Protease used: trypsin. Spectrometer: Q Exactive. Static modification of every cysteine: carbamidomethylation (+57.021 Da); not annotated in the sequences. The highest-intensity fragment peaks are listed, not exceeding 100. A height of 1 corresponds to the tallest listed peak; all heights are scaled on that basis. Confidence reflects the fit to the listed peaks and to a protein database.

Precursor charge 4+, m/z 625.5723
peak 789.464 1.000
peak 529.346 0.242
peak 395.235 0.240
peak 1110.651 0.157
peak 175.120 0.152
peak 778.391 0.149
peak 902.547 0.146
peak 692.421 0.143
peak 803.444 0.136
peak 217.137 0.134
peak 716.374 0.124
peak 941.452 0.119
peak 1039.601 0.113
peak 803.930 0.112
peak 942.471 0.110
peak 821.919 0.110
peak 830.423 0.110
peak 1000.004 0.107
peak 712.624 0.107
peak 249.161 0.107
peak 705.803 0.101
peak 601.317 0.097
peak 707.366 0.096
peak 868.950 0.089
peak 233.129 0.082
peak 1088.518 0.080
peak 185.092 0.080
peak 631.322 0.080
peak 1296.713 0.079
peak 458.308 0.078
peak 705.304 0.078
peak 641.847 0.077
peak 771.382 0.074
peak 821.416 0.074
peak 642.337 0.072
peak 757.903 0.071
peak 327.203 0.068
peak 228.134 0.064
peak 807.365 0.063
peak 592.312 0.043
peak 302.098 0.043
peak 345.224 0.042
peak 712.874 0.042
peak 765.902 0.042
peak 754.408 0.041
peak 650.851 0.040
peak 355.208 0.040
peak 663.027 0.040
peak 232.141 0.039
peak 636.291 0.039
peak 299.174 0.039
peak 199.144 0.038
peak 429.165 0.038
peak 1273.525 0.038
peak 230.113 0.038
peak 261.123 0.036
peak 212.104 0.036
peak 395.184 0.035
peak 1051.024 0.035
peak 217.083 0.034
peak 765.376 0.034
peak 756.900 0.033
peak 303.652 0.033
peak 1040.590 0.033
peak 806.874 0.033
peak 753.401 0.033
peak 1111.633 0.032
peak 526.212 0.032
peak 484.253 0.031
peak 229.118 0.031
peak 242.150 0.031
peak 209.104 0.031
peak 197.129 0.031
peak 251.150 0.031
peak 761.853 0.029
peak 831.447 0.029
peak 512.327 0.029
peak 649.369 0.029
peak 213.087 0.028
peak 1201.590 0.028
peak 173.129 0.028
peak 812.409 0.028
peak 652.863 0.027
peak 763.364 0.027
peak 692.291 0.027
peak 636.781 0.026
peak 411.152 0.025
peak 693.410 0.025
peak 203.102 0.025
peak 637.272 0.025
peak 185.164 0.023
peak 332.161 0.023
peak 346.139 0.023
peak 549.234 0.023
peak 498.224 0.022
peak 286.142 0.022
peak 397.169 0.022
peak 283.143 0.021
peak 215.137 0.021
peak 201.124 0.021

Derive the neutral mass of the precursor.
2498.260 Da [(m/z − 1.00728) × 4].

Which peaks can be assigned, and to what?
175.120 y1, 185.092 int TT-H2O, 203.102 int TT, 209.104 int AH, 212.104 int QT-H2O, 217.083 int TD, 228.134 int VQ, 230.113 int QT, 232.141 y2, 233.129 int PY-CO, 251.150 int HL, 261.123 int PY, 299.174 b3, 332.161 int PYA, 345.224 y3, 395.184 int AHW, 395.235 y7²⁺, 458.308 y4, 512.327 y5-NH3, 529.346 y5, 692.421 y6, 763.364 b7, 789.464 y7, 803.444 y14²⁺, 868.950 y15²⁺, 902.547 y8, 1000.004 y17²⁺, 1039.601 y9, 1110.651 y10, 1296.713 y11

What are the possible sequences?
AVQTTDFMTAHWAHLPYALLGR (99%)

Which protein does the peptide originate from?
GMP synthase [glutamine-hydrolyzing] (guaA, A0ABD4E8I3, Burkholderia ubonensis), residues 488 to 509; the same sequence is also encoded elsewhere (other genes: 1).